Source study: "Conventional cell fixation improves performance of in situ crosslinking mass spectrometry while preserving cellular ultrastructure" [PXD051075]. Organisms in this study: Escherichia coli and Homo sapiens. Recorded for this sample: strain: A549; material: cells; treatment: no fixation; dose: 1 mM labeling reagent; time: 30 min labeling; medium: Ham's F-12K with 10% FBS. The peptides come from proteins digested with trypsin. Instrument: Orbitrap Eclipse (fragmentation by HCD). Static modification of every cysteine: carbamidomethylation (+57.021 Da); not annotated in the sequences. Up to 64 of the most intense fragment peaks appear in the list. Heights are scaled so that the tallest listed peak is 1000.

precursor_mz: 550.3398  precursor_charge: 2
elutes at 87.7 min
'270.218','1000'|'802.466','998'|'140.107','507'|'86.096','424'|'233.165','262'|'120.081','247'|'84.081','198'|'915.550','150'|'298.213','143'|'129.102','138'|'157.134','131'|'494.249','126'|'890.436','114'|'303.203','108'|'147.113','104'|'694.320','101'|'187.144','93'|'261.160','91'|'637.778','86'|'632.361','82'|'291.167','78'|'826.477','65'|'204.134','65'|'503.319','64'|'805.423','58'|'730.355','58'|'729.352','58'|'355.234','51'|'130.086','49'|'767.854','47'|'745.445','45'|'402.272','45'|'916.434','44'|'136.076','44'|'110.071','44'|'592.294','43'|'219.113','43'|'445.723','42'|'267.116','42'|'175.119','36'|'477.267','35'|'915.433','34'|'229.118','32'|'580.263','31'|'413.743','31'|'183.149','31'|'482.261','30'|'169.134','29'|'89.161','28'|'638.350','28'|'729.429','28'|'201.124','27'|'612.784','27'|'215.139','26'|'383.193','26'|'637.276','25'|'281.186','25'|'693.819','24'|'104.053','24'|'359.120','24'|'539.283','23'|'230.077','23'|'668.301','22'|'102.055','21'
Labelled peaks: immonium K-NH3 84.081 | immonium L/I 86.096 | immonium E 102.055 | y1-H2O 129.102 | y1-NH3 130.086 | y1 147.113 | a1 157.134 | internal TV 201.124 | a2 270.218 | b2-NH3 281.186 | b2 298.213 | y3 303.203 | b3 355.234 | y4 402.272 | y5 503.319 | y6 632.361 | y7 745.445 | y8 802.466 | y9 915.550
Best match: K[+56.0262]IGLETVGVK
Match probability: 90%
Mods: propionylation on K1
Precursor mass error: +0.2 ppm
Residues the ladder does not order: G8-V9